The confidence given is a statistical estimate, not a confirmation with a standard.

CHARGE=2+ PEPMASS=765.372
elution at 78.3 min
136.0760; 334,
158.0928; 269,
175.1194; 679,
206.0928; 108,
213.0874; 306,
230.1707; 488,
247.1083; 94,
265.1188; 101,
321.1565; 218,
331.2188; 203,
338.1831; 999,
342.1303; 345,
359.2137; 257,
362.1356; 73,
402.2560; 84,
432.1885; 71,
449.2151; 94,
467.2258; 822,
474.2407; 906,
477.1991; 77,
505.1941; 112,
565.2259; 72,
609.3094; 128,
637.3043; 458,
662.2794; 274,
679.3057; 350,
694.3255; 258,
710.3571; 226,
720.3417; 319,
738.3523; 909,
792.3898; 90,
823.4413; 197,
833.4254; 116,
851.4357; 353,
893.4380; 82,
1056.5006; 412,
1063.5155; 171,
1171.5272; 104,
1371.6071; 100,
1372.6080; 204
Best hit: [+229.1629]-EDYTIPDEYR
Confidence: secure, 99%
Modified residues: a TMT 6/10/11-plex tag on the N-terminus | Elemental formula: C65[13C]4H101N14[15N]O24 | Theoretical neutral mass: 1528.7248 Da | Matched intensity: 91% | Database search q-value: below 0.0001 | Protein: Matrin-3 (Matr3, Q8K310) | Order not fixed by the main ion series: P6-D7
Identified fragments:
  338.1831 y2
  738.3523 b4
  474.2407 b2
  467.2258 y3
  175.1194 y1
  230.1707 tag ion
  637.3043 b3
  1056.5006 y8
  851.4357 b5
  679.3057 y5
  342.1303 int PDE
  136.0760 Imm-Y
  720.3417 b4-H2O
  213.0874 int PD
  662.2794 y5-NH3
  158.0928 y1-NH3
  359.2137 b1
  710.3571 a4
  321.1565 y2-NH3
  331.2188 a1
  823.4413 a5
  1063.5155 b7
  609.3094 a3
  833.4254 b5-H2O
  505.1941 int PDEY
  1171.5272 y9
  265.1188 int YT
  449.2151 y3-H2O
  247.1083 int YT-H2O
  792.3898 y6
  893.4380 y7
  565.2259 y4-NH3

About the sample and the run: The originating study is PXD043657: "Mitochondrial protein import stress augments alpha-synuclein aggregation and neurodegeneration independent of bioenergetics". This one is from Mus musculus. Recorded for this sample: material: spinal cord, Triton X-100 insoluble fraction; extract: 0.5% Triton X-100 insoluble fraction. The peptides result from digestion with trypsin. The peptides were measured on Orbitrap Fusion Lumos.